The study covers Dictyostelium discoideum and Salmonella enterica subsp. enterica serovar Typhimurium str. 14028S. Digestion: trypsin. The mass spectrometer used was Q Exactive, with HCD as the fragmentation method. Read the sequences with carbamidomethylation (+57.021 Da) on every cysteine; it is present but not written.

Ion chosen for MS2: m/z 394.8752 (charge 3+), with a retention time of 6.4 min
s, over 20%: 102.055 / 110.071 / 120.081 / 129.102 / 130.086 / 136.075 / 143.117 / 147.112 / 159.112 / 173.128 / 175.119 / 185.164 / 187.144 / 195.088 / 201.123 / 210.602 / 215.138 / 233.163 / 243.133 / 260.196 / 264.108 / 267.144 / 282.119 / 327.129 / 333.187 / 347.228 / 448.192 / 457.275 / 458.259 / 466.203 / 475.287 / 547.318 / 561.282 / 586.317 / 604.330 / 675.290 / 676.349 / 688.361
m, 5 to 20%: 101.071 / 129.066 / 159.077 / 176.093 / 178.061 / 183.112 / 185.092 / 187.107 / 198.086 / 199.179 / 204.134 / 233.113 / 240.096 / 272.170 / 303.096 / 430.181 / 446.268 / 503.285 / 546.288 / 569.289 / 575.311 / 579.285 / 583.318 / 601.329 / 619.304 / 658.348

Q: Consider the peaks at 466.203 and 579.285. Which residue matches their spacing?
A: Subtraction gives 113.082, which matches the residue mass of leucine or isoleucine (L/I) (113.084).

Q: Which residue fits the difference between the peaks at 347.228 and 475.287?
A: The peaks are 128.059 apart, matching glutamine (Q) with residue mass 128.059.

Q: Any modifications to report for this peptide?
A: No reportable modification.

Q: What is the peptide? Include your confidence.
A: GHSPSLEQSLK - 0.99

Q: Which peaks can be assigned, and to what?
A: {"immonium Q": 101.071, "immonium E": 102.055, "immonium H": 110.071, "y(1)-H2O": 129.102, "y(1)-NH3": 130.086, "y(1)": 147.112, "b(2)": 195.088, "y(2)": 260.196, "b(3)-H2O": 264.108, "b(3)": 282.119, "y(3)": 347.228, "b(5)-H2O": 448.192, "y(4)-H2O": 457.275, "y(4)-NH3": 458.259, "b(5)": 466.203, "y(4)": 475.287, "b(6)-H2O": 561.282, "b(6)": 579.285, "y(5)-H2O": 586.317, "y(5)": 604.330}